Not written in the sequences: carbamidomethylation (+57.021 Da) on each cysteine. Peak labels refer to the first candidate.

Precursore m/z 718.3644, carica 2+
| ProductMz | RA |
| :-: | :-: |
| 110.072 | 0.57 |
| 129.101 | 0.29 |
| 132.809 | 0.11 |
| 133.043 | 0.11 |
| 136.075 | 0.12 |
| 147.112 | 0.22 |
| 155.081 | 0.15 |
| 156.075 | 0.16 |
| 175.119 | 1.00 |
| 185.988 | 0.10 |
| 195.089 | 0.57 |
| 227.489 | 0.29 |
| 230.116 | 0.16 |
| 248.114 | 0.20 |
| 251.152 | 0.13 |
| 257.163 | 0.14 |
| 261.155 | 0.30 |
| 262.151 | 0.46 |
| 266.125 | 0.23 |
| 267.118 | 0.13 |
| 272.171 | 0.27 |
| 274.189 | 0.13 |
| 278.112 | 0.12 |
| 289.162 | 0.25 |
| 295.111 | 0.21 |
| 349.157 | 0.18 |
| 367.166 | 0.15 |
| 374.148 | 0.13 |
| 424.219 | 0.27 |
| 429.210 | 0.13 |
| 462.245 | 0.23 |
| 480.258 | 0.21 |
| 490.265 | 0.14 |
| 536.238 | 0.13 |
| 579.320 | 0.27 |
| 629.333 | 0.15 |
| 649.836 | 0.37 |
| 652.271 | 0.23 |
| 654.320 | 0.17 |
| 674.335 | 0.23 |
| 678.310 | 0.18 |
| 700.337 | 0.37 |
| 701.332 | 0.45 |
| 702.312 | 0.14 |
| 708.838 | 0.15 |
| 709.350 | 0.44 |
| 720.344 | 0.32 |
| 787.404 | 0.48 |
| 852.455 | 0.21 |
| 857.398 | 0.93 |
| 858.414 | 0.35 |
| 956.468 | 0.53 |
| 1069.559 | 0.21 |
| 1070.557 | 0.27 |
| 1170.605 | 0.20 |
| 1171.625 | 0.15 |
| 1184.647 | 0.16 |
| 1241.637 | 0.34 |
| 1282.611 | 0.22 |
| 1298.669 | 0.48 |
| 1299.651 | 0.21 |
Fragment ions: immonium H 110.072 | immonium C(cam) 133.043 | y1 175.119 | b2 195.089 | b3-H2O 248.114 | y2 262.151 | b3 266.125 | b4-H2O 349.157 | b4 367.166 | y8++ 429.210 | b5-H2O 462.245 | b5 480.258 | b6 579.320 | y13++ 649.836 | precursor-H2O++ 709.350 | y7 720.344 | y8 857.398 | b8-H2O 858.414 | y9 956.468 | y10 1069.559 | y10 13C 1070.557 | y11 1170.605 | y12 1241.637 | y13 1298.669
Candidate: HGATLVHCAAGVSR (prob. 99%)
Modified residues: only the fixed ones
Chemical formula: C59H98N22O18S
Calculated mass: 1434.7150 Da
Error: -0.5 ppm
Intensity explained: 54%
Cleavages seen: 9 of 13
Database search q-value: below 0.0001
From protein: Dual specificity protein phosphatase 14 (DUSP14, Q17QM8)
Residues the ladder does not order: C8-V12

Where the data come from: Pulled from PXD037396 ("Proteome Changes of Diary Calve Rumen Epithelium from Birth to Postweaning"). The material is from Bos taurus. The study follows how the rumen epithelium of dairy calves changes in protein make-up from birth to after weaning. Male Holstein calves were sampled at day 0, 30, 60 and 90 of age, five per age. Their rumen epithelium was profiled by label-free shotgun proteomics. Conditions of this sample: strain: Holstein; material: rumen epithelium. The protease used was trypsin. These are HCD spectra acquired on Q Exactive HF.